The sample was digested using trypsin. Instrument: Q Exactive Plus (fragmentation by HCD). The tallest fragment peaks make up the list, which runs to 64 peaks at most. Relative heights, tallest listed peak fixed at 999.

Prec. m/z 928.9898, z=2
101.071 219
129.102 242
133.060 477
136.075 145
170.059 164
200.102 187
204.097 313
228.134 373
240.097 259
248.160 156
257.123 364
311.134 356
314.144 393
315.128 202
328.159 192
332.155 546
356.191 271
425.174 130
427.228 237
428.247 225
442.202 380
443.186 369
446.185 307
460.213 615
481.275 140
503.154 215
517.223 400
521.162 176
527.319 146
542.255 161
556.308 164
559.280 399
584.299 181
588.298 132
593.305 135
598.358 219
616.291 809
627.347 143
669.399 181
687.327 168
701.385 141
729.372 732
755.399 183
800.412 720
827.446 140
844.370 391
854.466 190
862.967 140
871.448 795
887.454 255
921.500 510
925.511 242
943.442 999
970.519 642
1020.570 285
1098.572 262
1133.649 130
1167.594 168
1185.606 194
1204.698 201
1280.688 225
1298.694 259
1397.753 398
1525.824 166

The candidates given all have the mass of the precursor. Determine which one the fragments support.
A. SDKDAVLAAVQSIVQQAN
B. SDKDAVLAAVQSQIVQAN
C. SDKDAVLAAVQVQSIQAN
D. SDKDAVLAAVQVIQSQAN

Option A.

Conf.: confident
Fragment assignments: b(6) at 616.29, b(9) at 871.45, b(7) at 729.37, b(8) at 800.41, b(10) at 970.52, y(4) at 460.21, y(3) at 332.16, y(1) at 133.06, b(5) at 517.22, y(5) at 559.28, b(14) at 1397.75, y(3)-H2O at 314.14, y(4)-H2O at 442.20, internal VQ at 228.13, y(4)-NH3 at 443.19, internal QQ at 257.12, y(2) at 204.10, b(4) at 446.19, internal VQQ at 356.19, b(11) at 1098.57, b(13) at 1298.69, y(8) at 887.45, internal VQQA at 427.23, b(13)-H2O at 1280.69, internal VQSI at 428.25, imm(Q) at 101.07, y(3)-NH3 at 315.13, b(12) at 1185.61, internal QQA at 328.16, internal QA at 200.10, b(12)-H2O++ at 584.30, b(12)-H2O at 1167.59, b(15) at 1525.82, y(5)-NH3 at 542.26, b(17)++ at 862.97, b(16)++ at 827.45, b(12)++ at 593.31, a(6) at 588.30